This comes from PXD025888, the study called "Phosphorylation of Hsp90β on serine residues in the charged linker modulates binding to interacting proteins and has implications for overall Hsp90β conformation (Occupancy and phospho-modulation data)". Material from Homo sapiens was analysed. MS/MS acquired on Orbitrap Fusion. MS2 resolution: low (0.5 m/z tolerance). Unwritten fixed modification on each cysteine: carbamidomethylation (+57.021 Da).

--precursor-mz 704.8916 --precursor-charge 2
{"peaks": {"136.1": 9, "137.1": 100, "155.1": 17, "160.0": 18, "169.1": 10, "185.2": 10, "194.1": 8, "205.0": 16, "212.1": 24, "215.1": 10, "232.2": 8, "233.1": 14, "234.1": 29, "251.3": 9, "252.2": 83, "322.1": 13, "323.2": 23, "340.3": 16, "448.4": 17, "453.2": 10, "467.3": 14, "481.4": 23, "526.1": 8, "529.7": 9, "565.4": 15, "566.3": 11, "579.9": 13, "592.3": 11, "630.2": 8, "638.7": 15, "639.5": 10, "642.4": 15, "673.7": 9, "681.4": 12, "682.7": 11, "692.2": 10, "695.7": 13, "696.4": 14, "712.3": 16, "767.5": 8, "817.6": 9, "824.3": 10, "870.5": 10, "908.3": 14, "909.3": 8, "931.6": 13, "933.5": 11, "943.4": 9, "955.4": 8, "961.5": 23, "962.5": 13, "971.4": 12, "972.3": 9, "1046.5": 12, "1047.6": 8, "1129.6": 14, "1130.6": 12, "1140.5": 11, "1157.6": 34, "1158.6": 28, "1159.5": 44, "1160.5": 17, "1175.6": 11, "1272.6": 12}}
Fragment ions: y1 (155.1), y2 (252.2), y4 (448.4), y6 (642.4), y8 (870.5), y11 (1159.5), y12 (1272.6), b7 (767.5), b8 (824.3), b9 (961.5), b9++ (481.4), b11 (1157.6), y1-H2O (137.1), y2-H2O (234.1), b2-H2O (232.2), b2-NH3 (233.1), b9-H2O (943.4), b11-NH3 (1140.5), a9 (933.5), a11 (1129.6), b9 13C (962.5), b11 13C (1158.6), y11 13C (1160.5)
Peptide candidates:
- K(+8)ISSDLDGHPVPK(+8), 99%
Mods: a heavy SILAC label on K1 and a heavy SILAC label on K13; Chemical formula: C49[13C]12H101N13[15N]4O20; Calculated mass: 1407.7693 Da; Precursor mass error: -0.4 ppm; Measured neutral mass: 1407.769 Da